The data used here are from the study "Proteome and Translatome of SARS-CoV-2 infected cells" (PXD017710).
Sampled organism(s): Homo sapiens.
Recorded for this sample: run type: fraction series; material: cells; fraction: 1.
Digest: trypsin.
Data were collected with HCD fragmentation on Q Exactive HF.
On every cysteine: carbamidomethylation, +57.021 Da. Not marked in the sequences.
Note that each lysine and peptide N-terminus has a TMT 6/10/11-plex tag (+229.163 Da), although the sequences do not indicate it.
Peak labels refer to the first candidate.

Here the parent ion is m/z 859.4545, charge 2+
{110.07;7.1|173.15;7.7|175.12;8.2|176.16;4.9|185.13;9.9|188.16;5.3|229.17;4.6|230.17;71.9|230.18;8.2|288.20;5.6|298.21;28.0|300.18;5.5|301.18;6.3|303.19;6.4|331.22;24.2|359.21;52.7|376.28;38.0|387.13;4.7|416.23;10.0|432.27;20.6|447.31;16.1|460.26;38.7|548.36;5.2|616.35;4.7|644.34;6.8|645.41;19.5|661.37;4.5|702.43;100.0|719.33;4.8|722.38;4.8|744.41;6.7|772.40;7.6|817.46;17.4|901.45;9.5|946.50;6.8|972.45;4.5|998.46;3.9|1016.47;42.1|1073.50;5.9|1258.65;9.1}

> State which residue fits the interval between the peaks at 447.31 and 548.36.
Subtraction gives 101.05, which matches the residue mass of threonine (T) (101.05).

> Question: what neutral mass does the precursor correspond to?
1716.894 Da. Working: subtract the proton mass 1.00728 from the m/z, then multiply by 2.

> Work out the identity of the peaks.
702.43 = y5; 230.17 = whole tag; 359.21 = b1; 1016.47 = b7; 460.26 = b2; 376.28 = y1; 331.22 = a1; 432.27 = a2; 645.41 = y4; 817.46 = y6; 447.31 = y2; 901.45 = b6; 1258.65 = y10; 772.40 = b5; 644.34 = b4; 946.50 = y7; 744.41 = a5; 1073.50 = b8; 548.36 = y3; 616.35 = a4; 998.46 = b7-H2O

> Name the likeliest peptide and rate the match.
- ETPSQEN[Deamidated]GPTAK 0.99

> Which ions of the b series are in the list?
b1, b2, b4, b5, b6, b7 and b8.

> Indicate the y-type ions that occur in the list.
y1, y2, y3, y4, y5, y6, y7 and y10.

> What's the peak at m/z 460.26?
m/z 460.26 is assigned as b2, that is, the first 2 residues (ET), charge 1+.